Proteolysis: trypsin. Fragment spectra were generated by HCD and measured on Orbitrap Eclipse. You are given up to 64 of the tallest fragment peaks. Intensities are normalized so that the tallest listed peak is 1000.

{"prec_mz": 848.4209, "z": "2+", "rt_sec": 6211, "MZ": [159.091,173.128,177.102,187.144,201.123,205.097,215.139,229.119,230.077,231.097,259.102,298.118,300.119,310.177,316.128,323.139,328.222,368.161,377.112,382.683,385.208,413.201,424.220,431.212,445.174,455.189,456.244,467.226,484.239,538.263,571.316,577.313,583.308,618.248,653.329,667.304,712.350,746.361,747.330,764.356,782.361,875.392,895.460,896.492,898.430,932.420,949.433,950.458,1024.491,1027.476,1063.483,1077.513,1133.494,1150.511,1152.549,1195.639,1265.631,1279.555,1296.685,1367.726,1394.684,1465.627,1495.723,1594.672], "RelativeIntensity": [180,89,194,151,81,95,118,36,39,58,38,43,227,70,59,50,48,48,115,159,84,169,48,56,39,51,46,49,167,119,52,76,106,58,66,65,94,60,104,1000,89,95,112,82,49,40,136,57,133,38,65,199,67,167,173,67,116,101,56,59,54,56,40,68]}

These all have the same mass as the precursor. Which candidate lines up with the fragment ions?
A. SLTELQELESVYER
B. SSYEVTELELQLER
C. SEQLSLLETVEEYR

Answer: A

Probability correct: 99%
Peak labels:
ion	m/z
y3	467.226
y5	653.329
y6	782.361
y7	895.460
y8	1024.491
y9	1152.549
y10	1265.631
y11	1394.684
y12	1495.723
b2	201.123
b4	431.212
y6-H2O	764.356
b4-H2O	413.201
a2	173.128